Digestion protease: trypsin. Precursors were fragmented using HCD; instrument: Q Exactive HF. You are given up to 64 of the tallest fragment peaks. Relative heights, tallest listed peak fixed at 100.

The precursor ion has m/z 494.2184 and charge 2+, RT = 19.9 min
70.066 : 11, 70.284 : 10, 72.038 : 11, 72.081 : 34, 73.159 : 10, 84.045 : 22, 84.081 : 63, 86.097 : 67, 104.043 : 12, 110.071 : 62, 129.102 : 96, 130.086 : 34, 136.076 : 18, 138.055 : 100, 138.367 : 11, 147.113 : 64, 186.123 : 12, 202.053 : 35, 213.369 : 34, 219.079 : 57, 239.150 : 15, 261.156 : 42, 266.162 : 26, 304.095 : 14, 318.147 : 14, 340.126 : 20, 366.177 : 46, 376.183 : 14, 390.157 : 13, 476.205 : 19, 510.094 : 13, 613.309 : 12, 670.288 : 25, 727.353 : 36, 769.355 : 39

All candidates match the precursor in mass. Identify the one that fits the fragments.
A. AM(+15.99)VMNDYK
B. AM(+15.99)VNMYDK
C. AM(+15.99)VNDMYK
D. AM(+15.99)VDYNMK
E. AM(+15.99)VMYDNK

Choice E, AM(+15.99)VMYDNK.

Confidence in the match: 99%
Fragment matches: [(147.113, "y1"), (261.156, "y2"), (376.183, "y3"), (670.288, "y5"), (769.355, "y6"), (219.079, "b2"), (318.147, "b3"), (129.102, "y1-H2O"), (130.086, "y1-NH3"), (72.081, "immonium V"), (84.081, "immonium K-NH3"), (136.076, "immonium Y")]